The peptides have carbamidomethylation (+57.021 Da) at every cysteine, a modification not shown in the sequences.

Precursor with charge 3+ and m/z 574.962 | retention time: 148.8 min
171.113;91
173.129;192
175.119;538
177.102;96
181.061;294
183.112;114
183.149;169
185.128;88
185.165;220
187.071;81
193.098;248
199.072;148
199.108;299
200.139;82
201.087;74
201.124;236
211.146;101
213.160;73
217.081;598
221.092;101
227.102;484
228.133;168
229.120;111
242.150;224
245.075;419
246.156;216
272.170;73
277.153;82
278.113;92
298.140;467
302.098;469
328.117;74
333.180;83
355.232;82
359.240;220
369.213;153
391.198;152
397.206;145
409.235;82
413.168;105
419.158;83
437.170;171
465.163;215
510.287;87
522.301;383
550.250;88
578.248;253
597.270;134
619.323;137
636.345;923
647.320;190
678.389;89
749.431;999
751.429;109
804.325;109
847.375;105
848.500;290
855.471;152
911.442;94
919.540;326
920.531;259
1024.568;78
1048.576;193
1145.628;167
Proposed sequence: DEGYLPEAVLNYLAR
Probability correct: 0.99
Chemical formula: C78H119N19O25
Calculated mass: 1721.8625 Da
Share of listed intensity explained: 73%
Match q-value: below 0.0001
Order taken from the database: D1-E2
Fragment annotation:
171.11 internal-AV
175.12 y1
183.15 internal-LP-CO
185.13 internal-LA
185.17 internal-VL-CO
187.07 internal-EG
193.10 internal-GY-CO
199.11 internal-PE-CO
200.14 internal-LN-CO
201.09 internal-EA
211.15 internal-LP
213.16 internal-VL
217.08 a2
221.09 internal-GY
227.10 internal-PE
228.13 internal-LN
245.08 b2
246.16 y2
277.15 internal-YL
278.11 internal-NY
298.14 internal-PEA
302.10 b3
359.24 y3
391.20 internal-LNY
397.21 internal-PEAV
437.17 a4
465.16 b4
522.30 y4
550.25 a5
578.25 b5
619.32 y5-NH3
636.35 y5
749.43 y6
848.50 y7
919.54 y8
1048.58 y9
1145.63 y10

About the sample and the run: Sample species: Cupriavidus metallidurans CH34. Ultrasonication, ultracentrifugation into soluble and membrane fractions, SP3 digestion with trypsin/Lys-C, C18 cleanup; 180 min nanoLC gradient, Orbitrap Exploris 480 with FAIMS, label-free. enzyme=trypsin. Run on Orbitrap Exploris 480, fragmented with HCD.